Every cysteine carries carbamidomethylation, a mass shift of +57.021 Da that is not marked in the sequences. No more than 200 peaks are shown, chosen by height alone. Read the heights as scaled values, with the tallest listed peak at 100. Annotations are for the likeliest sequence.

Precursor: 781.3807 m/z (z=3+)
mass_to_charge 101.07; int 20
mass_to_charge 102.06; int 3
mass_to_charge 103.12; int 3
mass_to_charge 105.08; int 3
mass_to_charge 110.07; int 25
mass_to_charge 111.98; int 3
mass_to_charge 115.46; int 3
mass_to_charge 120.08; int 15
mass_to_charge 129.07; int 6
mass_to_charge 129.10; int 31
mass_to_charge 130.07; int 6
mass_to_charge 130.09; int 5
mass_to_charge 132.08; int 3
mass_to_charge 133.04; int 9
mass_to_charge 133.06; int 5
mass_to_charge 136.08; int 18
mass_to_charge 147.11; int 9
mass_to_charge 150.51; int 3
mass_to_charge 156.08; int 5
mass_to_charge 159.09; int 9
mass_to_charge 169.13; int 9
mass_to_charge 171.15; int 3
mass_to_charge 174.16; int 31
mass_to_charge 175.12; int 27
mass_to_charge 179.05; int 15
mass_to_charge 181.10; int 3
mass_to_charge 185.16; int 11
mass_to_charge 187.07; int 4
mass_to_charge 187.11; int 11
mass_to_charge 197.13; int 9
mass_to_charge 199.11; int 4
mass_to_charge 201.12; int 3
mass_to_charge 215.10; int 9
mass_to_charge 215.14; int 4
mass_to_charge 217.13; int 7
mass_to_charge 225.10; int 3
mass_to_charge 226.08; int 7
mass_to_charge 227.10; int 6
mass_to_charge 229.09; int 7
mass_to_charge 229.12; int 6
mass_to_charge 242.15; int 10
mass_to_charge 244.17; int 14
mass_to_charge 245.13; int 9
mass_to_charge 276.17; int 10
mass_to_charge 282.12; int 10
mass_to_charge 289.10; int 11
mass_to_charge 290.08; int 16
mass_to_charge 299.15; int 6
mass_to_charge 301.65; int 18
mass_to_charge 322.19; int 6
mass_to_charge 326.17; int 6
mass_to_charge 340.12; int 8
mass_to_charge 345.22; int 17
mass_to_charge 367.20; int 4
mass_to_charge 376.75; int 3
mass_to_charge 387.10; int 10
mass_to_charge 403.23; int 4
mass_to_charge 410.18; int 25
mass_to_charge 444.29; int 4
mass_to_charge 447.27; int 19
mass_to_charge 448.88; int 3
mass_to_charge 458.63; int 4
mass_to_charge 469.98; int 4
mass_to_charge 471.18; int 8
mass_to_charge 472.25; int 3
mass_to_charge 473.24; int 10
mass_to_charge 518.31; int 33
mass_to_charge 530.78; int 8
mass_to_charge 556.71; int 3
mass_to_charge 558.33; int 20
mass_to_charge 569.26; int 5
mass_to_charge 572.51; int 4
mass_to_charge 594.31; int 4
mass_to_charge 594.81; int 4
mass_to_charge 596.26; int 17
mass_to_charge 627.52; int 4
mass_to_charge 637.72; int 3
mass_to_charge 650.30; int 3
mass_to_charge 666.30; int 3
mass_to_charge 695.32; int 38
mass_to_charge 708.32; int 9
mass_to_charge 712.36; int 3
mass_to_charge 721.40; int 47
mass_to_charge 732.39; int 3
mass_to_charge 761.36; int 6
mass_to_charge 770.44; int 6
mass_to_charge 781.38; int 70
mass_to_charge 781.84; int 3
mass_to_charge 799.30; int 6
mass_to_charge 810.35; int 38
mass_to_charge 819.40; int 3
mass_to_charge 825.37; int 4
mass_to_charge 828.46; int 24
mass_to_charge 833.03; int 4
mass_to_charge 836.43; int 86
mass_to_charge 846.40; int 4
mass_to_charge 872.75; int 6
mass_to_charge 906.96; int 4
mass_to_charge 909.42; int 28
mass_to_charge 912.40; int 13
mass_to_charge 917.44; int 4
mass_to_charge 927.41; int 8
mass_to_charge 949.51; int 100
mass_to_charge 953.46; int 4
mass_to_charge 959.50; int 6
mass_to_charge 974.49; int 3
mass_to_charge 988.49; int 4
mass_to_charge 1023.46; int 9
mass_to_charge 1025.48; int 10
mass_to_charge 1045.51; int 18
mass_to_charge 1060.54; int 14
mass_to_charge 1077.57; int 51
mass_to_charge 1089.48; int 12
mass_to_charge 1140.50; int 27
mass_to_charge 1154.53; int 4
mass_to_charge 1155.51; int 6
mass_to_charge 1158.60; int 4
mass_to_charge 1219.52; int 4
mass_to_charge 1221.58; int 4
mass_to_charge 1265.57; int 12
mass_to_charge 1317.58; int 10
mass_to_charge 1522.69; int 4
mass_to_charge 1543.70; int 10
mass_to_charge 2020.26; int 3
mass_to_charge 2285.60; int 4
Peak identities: 175.12 is y1 +R; 345.22 is y3 +AV; 444.29 is y4 +V; 558.33 is y5 +N; 721.40 is y6 +Y; 836.43 is y7 +D; 949.51 is y8 +L; 1077.57 is y9 +Q; 282.12 is b3 +SGH; 410.18 is b4 +Q; 596.26 is b5 +W; 695.32 is b6 +V; 810.35 is b7 +D; 909.42 is b8 +V; 1023.46 is b9 +N; 569.26 is b10^2 +N; 1265.57 is b11 +Q; 819.40 is y7-17; 1060.54 is y9-17; 594.31 is y10-18^2; 594.81 is y10-17^2; 781.38 is p^3; 187.11 is internal VD-28; 201.12 is internal LD-28; 215.10 is internal VD; 229.09 is internal NN; 229.12 is internal LD; 242.15 is internal QL; 101.07 is Q immonium; 110.07 is H immonium; 136.08 is Y immonium; 159.09 is W immonium
Proposed peptide: SGHQWVDVNNQQLDYNVAVR (99%)
Elemental formula: C101H152N32O33; Cleavages seen: 16 of 19; Measured neutral mass: 2341.120 Da; Specificity: one end was not made by the enzyme; Residues whose order the peaks leave open: S1-H3, A18-V19

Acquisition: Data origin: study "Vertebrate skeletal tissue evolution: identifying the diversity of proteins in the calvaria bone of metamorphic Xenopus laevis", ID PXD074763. Sample: Xenopus laevis. Sample conditions: material: calvaria bone (frontoparietal); time: stage NF60 (metamorphic tadpole). The peptides come from proteins digested with trypsin. The instrument was Q Exactive HF-X. Charge deconvolution was applied to those fragments whose charge was readable.